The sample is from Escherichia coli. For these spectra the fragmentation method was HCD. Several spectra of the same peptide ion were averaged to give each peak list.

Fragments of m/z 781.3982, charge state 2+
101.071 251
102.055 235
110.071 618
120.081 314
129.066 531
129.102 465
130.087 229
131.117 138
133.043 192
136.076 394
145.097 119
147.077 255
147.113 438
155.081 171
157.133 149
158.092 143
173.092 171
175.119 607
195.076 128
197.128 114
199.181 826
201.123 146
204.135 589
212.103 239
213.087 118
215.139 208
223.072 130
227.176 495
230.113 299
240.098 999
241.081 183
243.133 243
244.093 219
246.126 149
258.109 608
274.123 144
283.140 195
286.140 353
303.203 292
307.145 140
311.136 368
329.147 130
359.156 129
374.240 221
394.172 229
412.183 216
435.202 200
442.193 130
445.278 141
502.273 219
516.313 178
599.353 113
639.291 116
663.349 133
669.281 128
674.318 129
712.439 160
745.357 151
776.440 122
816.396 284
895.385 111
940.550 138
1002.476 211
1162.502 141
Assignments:
- y1 +K, 147.11
- y2 +G, 204.14
- y3 +V, 303.20
- y4 +A, 374.24
- y5 +A, 445.28
- y6 +A, 516.31
- y7 +M(+15.99), 663.35
- y8 +L, 776.44
- b2 +EQ, 258.11
- b3 +A, 329.15
- y1-H2O, 129.10
- y1-NH3, 130.09
- y7-CH4SO, 599.35
- y8-CH4SO, 712.44
- y10-CH4SO, 940.55
- b2-H2O, 240.10
- b2-NH3, 241.08
- b3-H2O, 311.14
- b4-H2O, 412.18
- b6-H2O, 669.28
- a1, 102.06
- a2, 230.11
- int. TQE, 359.16
- Imm-Q, 101.07
First choice: EQATQEVLM(+15.99)AAAVGK
Estimated confidence: almost certain
Modified residues: oxidation on M9; Chemical formula: C65H112N18O24S; Theoretical neutral mass: 1560.7818 Da; Intensity explained: 41%; Protein's organism: Escherichia coli; Order taken from the database: E1-Q2, T4-V7